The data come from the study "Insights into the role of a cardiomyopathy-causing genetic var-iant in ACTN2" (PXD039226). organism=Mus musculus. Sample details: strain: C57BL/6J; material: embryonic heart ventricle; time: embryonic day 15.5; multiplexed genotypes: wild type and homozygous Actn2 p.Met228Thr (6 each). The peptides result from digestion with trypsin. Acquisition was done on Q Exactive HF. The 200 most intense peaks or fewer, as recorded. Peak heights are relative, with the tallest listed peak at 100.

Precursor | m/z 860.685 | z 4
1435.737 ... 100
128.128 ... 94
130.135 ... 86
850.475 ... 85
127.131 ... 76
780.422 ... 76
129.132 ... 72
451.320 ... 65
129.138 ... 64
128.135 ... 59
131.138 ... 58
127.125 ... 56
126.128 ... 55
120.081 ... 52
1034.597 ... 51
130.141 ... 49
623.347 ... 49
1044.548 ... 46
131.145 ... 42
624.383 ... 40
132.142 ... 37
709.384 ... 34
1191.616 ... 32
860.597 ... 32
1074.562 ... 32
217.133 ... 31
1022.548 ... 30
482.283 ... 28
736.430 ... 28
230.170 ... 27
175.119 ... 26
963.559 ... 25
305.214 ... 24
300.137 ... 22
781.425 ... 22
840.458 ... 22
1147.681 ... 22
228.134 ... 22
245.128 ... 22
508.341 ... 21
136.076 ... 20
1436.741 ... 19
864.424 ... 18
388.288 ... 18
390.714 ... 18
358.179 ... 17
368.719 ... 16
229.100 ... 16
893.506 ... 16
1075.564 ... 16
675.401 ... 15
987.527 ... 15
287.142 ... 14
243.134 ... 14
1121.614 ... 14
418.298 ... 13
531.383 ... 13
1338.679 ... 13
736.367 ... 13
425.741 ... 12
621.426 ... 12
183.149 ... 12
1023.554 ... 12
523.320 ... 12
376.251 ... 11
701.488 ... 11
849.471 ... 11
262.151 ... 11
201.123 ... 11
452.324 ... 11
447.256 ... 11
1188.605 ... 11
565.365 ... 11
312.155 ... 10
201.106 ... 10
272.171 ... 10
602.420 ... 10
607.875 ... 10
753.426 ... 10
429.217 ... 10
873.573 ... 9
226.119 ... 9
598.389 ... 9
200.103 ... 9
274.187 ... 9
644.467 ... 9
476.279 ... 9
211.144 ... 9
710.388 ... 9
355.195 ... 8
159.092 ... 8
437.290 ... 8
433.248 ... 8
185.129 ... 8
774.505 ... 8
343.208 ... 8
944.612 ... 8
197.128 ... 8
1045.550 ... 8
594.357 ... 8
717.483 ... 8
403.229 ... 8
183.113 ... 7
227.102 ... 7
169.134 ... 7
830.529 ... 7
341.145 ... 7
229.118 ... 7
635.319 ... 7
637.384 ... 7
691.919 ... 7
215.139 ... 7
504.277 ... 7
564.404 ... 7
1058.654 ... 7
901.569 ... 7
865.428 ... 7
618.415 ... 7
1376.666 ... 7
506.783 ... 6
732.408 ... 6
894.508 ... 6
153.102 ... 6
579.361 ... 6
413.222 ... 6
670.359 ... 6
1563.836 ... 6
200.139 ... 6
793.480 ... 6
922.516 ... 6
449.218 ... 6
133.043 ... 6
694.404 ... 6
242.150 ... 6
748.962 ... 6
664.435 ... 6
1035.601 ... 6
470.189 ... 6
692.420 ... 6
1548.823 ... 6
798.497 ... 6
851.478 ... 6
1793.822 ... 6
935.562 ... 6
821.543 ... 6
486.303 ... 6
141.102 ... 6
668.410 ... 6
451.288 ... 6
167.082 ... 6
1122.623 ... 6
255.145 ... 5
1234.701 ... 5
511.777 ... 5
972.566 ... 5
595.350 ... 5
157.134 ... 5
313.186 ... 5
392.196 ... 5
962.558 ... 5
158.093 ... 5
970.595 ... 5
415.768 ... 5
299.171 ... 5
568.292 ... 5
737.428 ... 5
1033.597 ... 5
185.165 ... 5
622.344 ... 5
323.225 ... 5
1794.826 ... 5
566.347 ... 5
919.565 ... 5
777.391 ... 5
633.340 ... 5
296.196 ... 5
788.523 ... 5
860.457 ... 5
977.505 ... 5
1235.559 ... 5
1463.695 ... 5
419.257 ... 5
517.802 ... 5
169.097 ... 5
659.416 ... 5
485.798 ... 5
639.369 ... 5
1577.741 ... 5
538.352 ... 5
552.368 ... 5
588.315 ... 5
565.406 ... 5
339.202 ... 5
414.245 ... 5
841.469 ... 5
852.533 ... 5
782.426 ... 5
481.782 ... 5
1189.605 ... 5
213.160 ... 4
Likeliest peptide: [TMTpro]-AFADALEVIPMALSENSGMNPIQTMTEVR [99%]
Theoretical neutral mass: 3438.7158 Da
Share of listed intensity explained: 43%
Bonds covered: 23 of 28
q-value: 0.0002
From protein: T-complex protein 1 subunit epsilon (Cct5, P80316)
Residues: 450-478
Species: Mus musculus
Observed mass: 3438.711 Da
Order not fixed by the main ion series: P10-L13, S14-E15, G18-M19
Fragment ions: 175.119: y1 | 274.187: y2 | 403.229: y3 | 504.277: y4 | 635.319: y5 | 736.367: y6 | 864.424: y7 | 977.505: y8 | 1074.562: y9 | 1188.605: y10 | 1376.666: y12 | 1463.695: y13 | 1577.741: y14 | 1793.822: y16 | 376.251: b1 | 523.320: b2 | 594.357: b3 | 709.384: b4 | 780.422: b5 | 893.506: b6 | 1022.548: b7 | 1121.614: b8 | 1234.701: b9 | 158.093: y1-NH3 | 300.137: internal PMA | 339.202: internal PIQ | 413.222: internal IPMA | 120.081: Imm-F | 305.214: intact tag | 126.128: tag reporter | 127.125: tag reporter | 127.131: tag reporter | 128.128: tag reporter | 128.135: tag reporter | 129.132: tag reporter | 129.138: tag reporter | 130.135: tag reporter | 130.141: tag reporter | 131.138: tag reporter | 131.145: tag reporter | 132.142: tag reporter | 710.388: b4+i | 781.425: b5+i | 782.426: b5+2i | 865.428: y7+i | 894.508: b6+i | 1023.554: b7+i | 1075.564: y9+i | 1122.623: b8+i | 1189.605: y10+i | 1794.826: y16+i
Looks chimeric with: [TMTpro]-NGFLNLALPFFGFSEPLAAPR [z=3] - 272.171: y2 | 343.208: y3 | 414.245: y4 | 476.279: b2 | 623.347: b3 | 624.383: y6 | 736.430: b4 | 753.426: y7 | 840.458: y8 | 850.475: b5 | 963.559: b6 | 987.527: y9 | 1034.597: b7 | 1044.548: y10 | 1147.681: b8 | 1191.616: y11 | 1338.679: y12 | 1435.737: y13 | 1548.823: y14